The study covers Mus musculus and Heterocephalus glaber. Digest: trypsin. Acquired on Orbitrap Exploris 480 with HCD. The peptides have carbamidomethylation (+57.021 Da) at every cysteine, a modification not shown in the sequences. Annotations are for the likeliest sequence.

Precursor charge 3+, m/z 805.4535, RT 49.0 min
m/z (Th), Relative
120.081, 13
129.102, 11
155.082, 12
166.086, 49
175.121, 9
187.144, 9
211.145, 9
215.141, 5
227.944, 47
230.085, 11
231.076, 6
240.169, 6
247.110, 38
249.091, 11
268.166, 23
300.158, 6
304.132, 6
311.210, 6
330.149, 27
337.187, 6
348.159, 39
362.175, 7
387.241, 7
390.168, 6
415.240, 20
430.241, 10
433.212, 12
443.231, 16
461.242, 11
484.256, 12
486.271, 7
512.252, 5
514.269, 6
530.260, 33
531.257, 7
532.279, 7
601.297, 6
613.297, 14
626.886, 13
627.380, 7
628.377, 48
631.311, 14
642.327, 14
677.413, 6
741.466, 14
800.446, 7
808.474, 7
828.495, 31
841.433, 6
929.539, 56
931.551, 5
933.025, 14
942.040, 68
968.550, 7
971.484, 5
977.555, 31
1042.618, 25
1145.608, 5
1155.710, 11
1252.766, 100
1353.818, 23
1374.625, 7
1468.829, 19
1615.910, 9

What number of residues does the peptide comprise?
Length: 22 residues.

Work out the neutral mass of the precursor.
Neutral mass: 2413.339 Da; formula: (m/z − 1.00728) × 3.

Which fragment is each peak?
175.12 = y1 +R; 628.38 = y5; 741.47 = y6 +L; 828.50 = y7 +S; 929.54 = y8 +T; 1042.62 = y9 +L; 1155.71 = y10 +L; 1252.77 = y11 +P; 626.89 = y11²⁺; 1353.82 = y12 +T; 677.41 = y12²⁺; 1468.83 = y13 +D; 1615.91 = y14 +F; 942.04 = y17²⁺ +PGL; 977.56 = y18²⁺ +A; 247.11 = b2 +VM[+15.9949]; 348.16 = b3 +T; 461.24 = b4 +I; 532.28 = b5 +A; 933.03 = y17-H2O²⁺; 968.55 = y18-H2O²⁺; 330.15 = b3-H2O; 443.23 = b4-H2O; 514.27 = b5-H2O; 155.08 = int PG; 187.14 = int TI-CO; 211.15 = int PL; 215.14 = int TI; 249.09 = int M[+15.9949]T; 268.17 = int PGL; 362.18 = int M[+15.9949]TI; 433.21 = int M[+15.9949]TIA; 530.26 = int PGLFD; 631.31 = int PGLFDT; 120.08 = Imm-F

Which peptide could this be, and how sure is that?
VM[+15.9949]TIAPGLFDTPLLTSLPEKVR
Conf.: high, 99%

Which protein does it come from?
3-hydroxyacyl-CoA dehydrogenase type-2 (Hsd17b10, G5BAY5, Heterocephalus glaber), residues 193 to 214.

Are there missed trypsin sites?
1, namely after K20.

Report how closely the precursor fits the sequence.
The error is +4.0 ppm relative to the theoretical m/z of 805.4503.

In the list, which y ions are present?
y1, y5, y6, y7, y8, y9, y10, y11, y12, y13, y14, y17 and y18.